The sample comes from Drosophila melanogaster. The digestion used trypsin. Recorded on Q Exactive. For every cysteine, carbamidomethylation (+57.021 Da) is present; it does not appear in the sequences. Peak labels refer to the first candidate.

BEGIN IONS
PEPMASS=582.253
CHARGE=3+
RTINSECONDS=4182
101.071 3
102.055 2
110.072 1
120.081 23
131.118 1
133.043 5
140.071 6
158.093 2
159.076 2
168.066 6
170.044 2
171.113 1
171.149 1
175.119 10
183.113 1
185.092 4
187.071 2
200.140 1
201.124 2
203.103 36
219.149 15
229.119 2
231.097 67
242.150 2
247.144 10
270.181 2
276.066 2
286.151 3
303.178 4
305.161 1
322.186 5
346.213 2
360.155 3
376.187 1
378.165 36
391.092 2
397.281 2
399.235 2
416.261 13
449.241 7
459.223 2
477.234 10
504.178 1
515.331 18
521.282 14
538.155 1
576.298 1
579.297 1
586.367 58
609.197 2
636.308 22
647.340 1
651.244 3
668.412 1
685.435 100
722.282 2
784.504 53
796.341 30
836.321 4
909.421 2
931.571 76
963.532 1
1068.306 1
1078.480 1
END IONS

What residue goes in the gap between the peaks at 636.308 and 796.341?
Between the peaks lies a gap of 160.033, matching cysteine (C) with carbamidomethylation, for which the residue mass is 160.031.

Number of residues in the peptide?
14 amino acid residues.

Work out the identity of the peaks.
175.119: y1+ +R, 322.186: y2+ +F, 521.282: y4+ +AQ, 636.308: y5+ +D, 796.341: y6+ +C, 909.421: y7+ +I, 229.119: b2+ +ID, 504.178: b4+ +DC, 651.244: b5+ +F, 722.282: b6+ +A, 836.321: b7+ +N, 158.093: y1-NH3+, 305.161: y2-NH3+, 201.124: a2+, 101.071: immonium Q, 120.081: immonium F, 133.043: immonium C(cam)

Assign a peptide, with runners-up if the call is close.
IDDCFANICDAQFR
Reliability: high
Other possibilities: none found
Likely interfering peptide: TEFVVAVLQR, 2+, precursor 581.34. Ions: 231.097: b2+, 303.178: y2+, 378.165: b3+, 416.261: y3+, 477.234: b4+, 515.331: y4+, 586.367: y5+, 647.340: b6+, 685.435: y6+, 784.504: y7+, 931.571: y8+